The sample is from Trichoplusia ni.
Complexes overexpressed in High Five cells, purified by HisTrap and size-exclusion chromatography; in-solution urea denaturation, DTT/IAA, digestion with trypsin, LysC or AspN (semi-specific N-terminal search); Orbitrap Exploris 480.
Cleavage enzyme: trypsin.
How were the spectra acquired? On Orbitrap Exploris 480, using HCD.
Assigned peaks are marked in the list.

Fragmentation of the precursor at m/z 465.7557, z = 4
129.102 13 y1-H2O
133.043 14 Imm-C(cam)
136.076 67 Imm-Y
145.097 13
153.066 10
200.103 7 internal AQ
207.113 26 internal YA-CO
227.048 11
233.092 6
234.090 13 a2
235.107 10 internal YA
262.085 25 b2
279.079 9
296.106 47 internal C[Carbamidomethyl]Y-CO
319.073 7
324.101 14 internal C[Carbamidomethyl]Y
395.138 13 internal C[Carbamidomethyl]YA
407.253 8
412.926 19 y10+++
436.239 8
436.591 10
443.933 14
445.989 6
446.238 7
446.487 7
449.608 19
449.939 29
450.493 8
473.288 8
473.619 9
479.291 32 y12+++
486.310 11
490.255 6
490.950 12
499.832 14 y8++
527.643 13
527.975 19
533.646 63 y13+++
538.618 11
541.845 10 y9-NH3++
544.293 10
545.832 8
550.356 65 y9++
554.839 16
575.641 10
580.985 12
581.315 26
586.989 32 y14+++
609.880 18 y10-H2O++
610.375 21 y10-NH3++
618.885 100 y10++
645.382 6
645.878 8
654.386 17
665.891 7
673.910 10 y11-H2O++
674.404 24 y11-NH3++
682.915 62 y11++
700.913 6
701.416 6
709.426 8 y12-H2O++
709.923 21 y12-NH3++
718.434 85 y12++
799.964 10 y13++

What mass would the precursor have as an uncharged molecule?
1858.994 Da. Working: subtract the proton mass 1.00728 from the m/z, then multiply by 4.

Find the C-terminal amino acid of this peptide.
K, lysine.

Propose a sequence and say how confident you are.
TC[Carbamidomethyl]YAQHTQVRAIRKK
Confidence: 0.99

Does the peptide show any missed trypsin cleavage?
3, C-terminal to R10, R13 and K14.

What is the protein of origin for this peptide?
Small ribosomal subunit protein eS1 (LOC113498677, A0A7E5W2S7), residues 156 to 170.

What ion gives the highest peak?
m/z 618.885: y10++, the last 10 residues (HTQVRAIRKK), charge 2+.